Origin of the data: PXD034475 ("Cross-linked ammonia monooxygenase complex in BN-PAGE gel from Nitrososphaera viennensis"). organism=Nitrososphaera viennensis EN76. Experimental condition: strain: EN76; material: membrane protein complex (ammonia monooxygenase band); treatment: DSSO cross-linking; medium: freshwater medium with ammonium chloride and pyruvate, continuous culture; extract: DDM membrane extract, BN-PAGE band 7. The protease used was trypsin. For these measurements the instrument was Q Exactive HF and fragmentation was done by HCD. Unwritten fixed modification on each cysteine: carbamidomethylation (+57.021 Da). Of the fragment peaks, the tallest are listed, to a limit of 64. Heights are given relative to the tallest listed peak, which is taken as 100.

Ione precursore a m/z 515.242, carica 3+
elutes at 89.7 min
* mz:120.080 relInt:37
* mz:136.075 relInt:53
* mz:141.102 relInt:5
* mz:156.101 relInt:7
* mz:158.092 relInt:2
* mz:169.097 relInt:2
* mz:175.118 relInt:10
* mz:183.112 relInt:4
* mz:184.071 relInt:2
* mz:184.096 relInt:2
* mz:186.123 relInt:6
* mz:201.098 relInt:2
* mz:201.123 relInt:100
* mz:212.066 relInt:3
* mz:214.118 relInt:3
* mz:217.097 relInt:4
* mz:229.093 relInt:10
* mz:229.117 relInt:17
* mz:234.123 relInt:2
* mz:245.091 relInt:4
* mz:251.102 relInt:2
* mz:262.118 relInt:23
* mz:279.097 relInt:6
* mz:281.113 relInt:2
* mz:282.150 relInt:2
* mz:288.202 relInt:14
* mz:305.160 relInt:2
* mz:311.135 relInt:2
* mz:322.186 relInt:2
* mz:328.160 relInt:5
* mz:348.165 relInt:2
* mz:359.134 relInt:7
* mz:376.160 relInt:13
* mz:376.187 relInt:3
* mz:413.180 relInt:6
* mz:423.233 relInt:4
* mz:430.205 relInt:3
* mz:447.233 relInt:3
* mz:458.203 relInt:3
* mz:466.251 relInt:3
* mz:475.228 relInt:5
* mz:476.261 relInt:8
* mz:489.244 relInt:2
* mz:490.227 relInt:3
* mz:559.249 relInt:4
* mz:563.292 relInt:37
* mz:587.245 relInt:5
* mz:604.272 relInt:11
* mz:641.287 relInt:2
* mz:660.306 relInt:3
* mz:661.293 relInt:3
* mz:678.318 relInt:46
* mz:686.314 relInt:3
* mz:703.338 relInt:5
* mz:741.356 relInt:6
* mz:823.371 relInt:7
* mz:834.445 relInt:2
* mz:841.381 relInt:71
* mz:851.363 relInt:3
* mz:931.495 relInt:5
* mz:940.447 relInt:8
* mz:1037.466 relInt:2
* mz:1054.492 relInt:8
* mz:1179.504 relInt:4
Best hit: DIFNNVYDS[Dehydrated]ATFR [weak, 50%]; else DIFNNVYDSAT[Dehydrated]FR [very weak, 30%]
Precursor neutral mass: 1542.704 Da
Peak annotations, assuming the first:
- Imm-F, 120.08
- Imm-Y, 136.08
- y1-17, 158.09
- y1, 175.12
- internal-NV-28, 186.12
- internal-NN-28, 201.10
- a2, 201.12
- internal-NV, 214.12
- internal-NN, 229.09
- b2, 229.12
- internal-FN-28, 234.12
- internal-YD-28, 251.10
- internal-FN, 262.12
- internal-YD, 279.10
- y5(2+), 282.15
- y2-17, 305.16
- y2, 322.19
- internal-NNV, 328.16
- internal-FNN, 376.16
- b3, 376.19
- y3, 423.23
- internal-FNNV, 475.23
- y4-18, 476.26
- internal-IFNN, 489.24
- b4, 490.23
- y5, 563.29
- b5-17, 587.25
- b5, 604.27
- y6-18, 660.31
- y6-17, 661.29
- y6, 678.32
- b6-17, 686.31
- b6, 703.34
- y7-18, 823.37
- y7, 841.38
- y8, 940.45
- y9-17, 1037.47
- y9, 1054.49